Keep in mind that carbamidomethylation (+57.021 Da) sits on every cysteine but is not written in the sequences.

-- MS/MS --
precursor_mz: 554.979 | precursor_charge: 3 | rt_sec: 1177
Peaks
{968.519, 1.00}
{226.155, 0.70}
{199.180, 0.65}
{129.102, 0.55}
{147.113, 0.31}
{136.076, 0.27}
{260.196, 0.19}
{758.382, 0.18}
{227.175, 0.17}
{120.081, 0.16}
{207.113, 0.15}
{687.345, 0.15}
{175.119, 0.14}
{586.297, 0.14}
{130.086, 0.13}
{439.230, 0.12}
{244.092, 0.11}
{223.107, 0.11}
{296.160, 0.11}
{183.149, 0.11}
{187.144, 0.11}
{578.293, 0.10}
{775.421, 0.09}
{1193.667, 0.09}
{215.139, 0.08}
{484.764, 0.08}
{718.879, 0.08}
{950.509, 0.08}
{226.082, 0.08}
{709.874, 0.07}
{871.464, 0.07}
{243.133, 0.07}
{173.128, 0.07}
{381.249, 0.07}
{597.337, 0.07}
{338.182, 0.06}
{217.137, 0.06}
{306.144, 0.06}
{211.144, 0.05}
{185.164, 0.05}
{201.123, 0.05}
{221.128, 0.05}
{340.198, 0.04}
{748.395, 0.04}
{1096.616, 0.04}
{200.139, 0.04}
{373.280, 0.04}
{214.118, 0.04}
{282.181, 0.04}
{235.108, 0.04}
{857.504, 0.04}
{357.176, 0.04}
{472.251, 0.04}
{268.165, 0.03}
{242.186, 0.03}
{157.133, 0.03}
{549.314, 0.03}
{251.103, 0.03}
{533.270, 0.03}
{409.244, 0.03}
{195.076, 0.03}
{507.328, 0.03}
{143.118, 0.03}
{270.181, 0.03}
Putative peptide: IIENPKPIATFTYR
Estimated confidence: 99%
Bond coverage: 12 of 13 | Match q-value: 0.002 | Measured neutral mass: 1661.915 Da | Peptide ends: one end was not made by the enzyme
Interpreted peaks:
Imm-F: 120.081
Imm-Y: 136.076
y1+: 175.119
int(PI-CO): 183.149
a2+: 199.180
int(PI): 211.144
int(IE-CO): 215.139
int(EN-H2O): 226.082
int(PK): 226.155
b2+: 227.175
int(IE): 243.133
int(EN): 244.092
int(PIA): 282.181
y2+: 338.182
int(NPK): 340.198
int(IEN): 357.176
y3+: 439.230
y8++: 484.764
int(PKPIA): 507.328
y4+: 586.297
y10++: 597.337
y5+: 687.345
y12-H2O++: 709.874
y12++: 718.879
y6+: 758.382
y13++: 775.421
y7+: 871.464
y8-H2O+: 950.509
y8+: 968.519
y9+: 1096.616
y10+: 1193.667

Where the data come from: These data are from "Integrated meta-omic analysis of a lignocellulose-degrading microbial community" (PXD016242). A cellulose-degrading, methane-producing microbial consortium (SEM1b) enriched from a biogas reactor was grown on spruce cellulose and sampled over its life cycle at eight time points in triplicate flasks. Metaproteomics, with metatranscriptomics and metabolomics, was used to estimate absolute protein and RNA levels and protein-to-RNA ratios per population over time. Experimental condition: organism: SEM1b microbial consortium (Ruminiclostridium thermocellum, Coprothermobacter proteolyticus, Methanothermobacter thermautotrophicus and others); material: cells from culture; medium: spruce cellulose medium; time: 13 h. The proteins were cleaved with trypsin. Which instrument and fragmentation? Q Exactive and HCD.